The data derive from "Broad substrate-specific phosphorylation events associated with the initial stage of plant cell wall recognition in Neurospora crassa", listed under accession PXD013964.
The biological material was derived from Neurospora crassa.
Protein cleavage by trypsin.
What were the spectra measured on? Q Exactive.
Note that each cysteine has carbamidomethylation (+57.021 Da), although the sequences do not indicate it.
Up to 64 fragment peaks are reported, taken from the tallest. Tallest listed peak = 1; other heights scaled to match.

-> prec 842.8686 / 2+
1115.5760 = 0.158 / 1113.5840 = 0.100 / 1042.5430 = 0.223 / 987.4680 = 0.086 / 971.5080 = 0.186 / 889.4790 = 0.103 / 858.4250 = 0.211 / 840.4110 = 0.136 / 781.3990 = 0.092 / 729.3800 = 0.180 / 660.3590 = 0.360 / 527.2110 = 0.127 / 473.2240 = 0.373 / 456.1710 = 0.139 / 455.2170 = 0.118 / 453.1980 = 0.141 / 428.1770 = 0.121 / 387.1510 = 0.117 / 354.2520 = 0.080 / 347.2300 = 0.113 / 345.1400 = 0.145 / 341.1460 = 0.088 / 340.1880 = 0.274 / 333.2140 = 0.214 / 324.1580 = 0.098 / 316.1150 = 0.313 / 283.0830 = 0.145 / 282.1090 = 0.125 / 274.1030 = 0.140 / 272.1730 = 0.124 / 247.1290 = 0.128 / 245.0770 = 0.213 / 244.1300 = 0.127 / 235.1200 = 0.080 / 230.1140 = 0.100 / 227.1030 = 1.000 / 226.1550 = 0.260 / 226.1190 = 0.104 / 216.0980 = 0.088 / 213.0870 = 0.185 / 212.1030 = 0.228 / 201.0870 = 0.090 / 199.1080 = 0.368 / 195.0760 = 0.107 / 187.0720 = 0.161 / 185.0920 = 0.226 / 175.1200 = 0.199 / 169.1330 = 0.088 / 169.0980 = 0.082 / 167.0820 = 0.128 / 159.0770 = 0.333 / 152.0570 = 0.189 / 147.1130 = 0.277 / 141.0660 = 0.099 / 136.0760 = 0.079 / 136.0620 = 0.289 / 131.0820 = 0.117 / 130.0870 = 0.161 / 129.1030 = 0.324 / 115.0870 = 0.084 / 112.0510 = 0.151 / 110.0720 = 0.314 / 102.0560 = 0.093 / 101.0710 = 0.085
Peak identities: y1 at 147.1130; y3 at 333.2140; y6 at 660.3590; b2 at 159.0770; b3 at 230.1140; b4 at 345.1400; y1-H2O at 129.1030; y1-NH3 at 130.0870; y7-H3PO4 at 729.3800; y8-H3PO4 at 858.4250; y9-H3PO4 at 971.5080; y10-H3PO4 at 1042.5430; y11-H3PO4 at 1113.5840; b2-H2O at 141.0660; b3-H2O at 212.1030; b5-H2O at 456.1710; b6-H2O at 527.2110; a2 at 131.0820; int SAD at 274.1030; int ADE at 316.1150; int ADEA at 387.1510; immonium E at 102.0560
Best candidate: ASADEAALES[Phospho]PTESVK
P(correct): 0.99
Modifications: phosphorylation on S10
Molecular formula: C66H110N17O32P
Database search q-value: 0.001
Protein match: Uncharacterized protein (NCU02080, Q7SEY4)
Cleavage: one end was not made by the enzyme